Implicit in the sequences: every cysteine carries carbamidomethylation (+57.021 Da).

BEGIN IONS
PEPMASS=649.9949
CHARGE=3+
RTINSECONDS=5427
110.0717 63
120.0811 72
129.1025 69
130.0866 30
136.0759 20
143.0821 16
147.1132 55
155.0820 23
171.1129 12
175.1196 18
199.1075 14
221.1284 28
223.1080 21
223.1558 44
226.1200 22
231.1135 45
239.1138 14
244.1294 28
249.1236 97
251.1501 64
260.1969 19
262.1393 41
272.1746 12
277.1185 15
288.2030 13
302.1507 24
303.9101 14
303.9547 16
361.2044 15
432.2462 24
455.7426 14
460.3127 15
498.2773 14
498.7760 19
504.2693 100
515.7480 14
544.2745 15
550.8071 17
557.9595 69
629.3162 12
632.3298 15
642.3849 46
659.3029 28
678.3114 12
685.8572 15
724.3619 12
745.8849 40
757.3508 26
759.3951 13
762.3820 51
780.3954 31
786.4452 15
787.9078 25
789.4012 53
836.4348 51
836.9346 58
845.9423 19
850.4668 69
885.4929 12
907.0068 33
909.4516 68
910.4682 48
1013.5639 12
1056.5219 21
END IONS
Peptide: THFELEPSPPYGLGFTR
Assignment confidence: 0.90
Lower-ranked matches: none
PTMs: none; Bonds covered: 6 of 16; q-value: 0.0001
Peaks accounted for: 175.12 [y1], 455.74 [y8^2+], 504.27 [y9^2+], 239.11 [b2], 757.35 [b6], 678.31 [b12^2+], 110.07 [immonium H], 120.08 [immonium F], 136.08 [immonium Y]

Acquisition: The sample is from Mus musculus. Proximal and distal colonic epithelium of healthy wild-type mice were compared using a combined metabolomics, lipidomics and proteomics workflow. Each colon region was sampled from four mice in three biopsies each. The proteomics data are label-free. Recorded for this sample: genotype: wild type; health: healthy. The proteins had been digested by trypsin. How were the spectra acquired? On Q Exactive HF-X, using HCD.